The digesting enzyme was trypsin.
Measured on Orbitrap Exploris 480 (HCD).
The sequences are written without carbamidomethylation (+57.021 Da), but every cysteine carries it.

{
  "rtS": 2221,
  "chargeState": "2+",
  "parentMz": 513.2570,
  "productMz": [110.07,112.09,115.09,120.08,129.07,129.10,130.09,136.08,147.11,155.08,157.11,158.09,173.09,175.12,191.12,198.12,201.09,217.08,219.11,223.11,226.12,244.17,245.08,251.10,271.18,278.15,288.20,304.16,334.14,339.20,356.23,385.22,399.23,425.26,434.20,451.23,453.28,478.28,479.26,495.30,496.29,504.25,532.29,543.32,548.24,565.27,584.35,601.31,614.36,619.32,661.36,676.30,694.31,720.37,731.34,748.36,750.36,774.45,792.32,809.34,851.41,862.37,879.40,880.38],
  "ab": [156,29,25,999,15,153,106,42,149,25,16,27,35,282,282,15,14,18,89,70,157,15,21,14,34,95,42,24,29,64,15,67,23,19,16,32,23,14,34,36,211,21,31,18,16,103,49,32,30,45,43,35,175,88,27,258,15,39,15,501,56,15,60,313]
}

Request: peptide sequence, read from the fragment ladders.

The precursor ion at m/z 513.2570 carries charge 2+, so its neutral mass is 1024.499 Da.

With a proton (1.007) as the starting point, the b ladder from the N-terminus reads:
b? 385.22: +384.21 = a stretch that the mass alone does not identify
b? 532.29: +147.07 = F
b? 619.32: +87.03 = S
b? 748.36: +129.04 = E
b? 879.40: +131.04 = M
From the final b ion to the full peptide (MH+, water subtracted): 128.10 = K

These singly charged ions give only part of the sequence: [384.21 Da]FSEMK.

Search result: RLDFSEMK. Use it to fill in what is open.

Gap 384.21 -> RLD (384.212)
Peptide mass: 1024.501 Da (calculated).

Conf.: secure
Labelled peaks:
- 147.11: y(1) +K
- 278.15: y(2) +M
- 385.22: b(3) +RLD
- 532.29: b(4) +F
- 619.32: b(5) +S
- 748.36: b(6) +E
- 879.40: b(7) +M
- 129.10: y(1)-H2O
- 130.09: y(1)-NH3
- 601.31: b(5)-H2O
- 731.34: b(6)-NH3
- 862.37: b(7)-NH3
- 720.37: a(6)
- 851.41: a(7)
- 504.25: parent-H2O^2+
- 112.09: immonium R-NH3
- 120.08: immonium F
Probable co-eluting peptide: FADENFER/2 at m/z 514.23, with y(1) 175.12, b(2) 219.11, y(2) 304.16, b(3) 334.14, y(3) 451.23, y(4) 565.27, y(5) 694.31, y(6) 809.34, y(7) 880.38